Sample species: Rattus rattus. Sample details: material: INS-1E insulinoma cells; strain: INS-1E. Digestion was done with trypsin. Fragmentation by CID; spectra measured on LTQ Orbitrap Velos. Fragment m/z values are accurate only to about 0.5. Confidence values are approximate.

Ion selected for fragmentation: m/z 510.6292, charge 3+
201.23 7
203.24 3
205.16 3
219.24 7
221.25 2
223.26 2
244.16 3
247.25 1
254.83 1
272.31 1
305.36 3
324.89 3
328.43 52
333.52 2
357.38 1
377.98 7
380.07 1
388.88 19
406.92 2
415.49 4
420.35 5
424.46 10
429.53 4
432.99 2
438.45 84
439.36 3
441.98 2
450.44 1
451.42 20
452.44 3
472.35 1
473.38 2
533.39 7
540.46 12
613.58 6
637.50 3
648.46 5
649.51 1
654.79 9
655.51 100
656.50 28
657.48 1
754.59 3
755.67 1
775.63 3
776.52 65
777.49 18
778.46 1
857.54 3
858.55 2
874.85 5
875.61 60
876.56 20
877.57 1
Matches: {"(+304.21)-DIDQVFGK(+304.21)": "secure, 99%"}
Elemental formula: C55[13C]14H112N16[15N]2O20; Error: -3.5 ppm; Intensity explained: 84%; Bonds covered: 6 of 7; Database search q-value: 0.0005; Source protein: DNA-binding protein SMUBP-2 (Ighmbp2, Q9EQN5); Observed mass: 1528.866 Da; Order taken from the database: F6-G7
Fragment annotation:
mz,ion
451.42,y1
655.51,y3
328.43,y3++
754.59,y4
377.98,y4++
420.35,b1
533.39,b2
648.46,b3
776.52,b4
388.88,b4++
875.61,b5
438.45,b5++
540.46,b7++
637.50,y3-H2O
857.54,b5-H2O
452.44,y1 13C
649.51,b3 13C
656.50,y3 13C
755.67,y4 13C
777.49,b4 13C
876.56,b5 13C